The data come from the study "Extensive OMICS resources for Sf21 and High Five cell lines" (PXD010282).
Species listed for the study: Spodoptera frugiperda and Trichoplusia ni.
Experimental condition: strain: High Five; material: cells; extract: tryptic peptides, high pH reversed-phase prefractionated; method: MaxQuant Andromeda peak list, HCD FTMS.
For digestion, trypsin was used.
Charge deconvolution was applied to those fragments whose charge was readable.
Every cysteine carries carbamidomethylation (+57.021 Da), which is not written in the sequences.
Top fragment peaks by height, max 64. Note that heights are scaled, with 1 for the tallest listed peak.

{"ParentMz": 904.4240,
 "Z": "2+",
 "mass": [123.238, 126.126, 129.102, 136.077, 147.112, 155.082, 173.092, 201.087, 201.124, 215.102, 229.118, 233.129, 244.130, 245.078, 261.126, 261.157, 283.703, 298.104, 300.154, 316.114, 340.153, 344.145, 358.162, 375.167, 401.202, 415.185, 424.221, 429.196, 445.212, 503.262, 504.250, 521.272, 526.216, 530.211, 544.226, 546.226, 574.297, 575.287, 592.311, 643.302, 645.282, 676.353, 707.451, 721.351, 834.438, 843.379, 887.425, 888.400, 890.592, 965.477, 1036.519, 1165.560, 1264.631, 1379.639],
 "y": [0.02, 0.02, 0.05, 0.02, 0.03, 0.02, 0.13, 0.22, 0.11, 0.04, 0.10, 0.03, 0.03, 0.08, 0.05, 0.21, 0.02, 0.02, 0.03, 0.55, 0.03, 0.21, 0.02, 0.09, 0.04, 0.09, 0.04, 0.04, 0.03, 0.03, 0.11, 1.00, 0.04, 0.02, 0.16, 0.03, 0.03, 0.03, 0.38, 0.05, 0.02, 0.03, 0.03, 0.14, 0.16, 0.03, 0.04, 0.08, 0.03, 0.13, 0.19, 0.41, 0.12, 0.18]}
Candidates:
* AEDLDVEAMLEAPYNK | confident
Formula: C78H122N18O29S; Calculated mass: 1806.8346 Da; Precursor mass error: -0.6 ppm; Bond coverage: 14 of 15; Taxon: Trichoplusia ni
Identified fragments: y1-H2O 129.10, imm. Y 136.08, y1 147.11, a2 173.09, b2 201.09, internal-DL-CO 201.12, internal-DV 215.10, internal-DL 229.12, internal-PY-CO 233.13, y2-NH3 244.13, internal-ED 245.08, internal-PY 261.13, y2 261.16, b3-H2O 298.10, internal-VEA 300.15, b3 316.11, internal-EDL-H2O 340.15, internal-DLD 344.15, internal-EDL 358.16, internal-PYN 375.17, a4 401.20, internal-DVEA 415.19, y3 424.22, b4 429.20, internal-EAML 445.21, y4-H2O 503.26, y4-NH3 504.25, y4 521.27, b5-H2O 526.22, b5 544.23, y5-NH3 575.29, y5 592.31, b6 643.30, y6 721.35, y7 834.44, b8 843.38, y8 965.48, y9 1036.52, y10 1165.56, y11 1264.63, y12 1379.64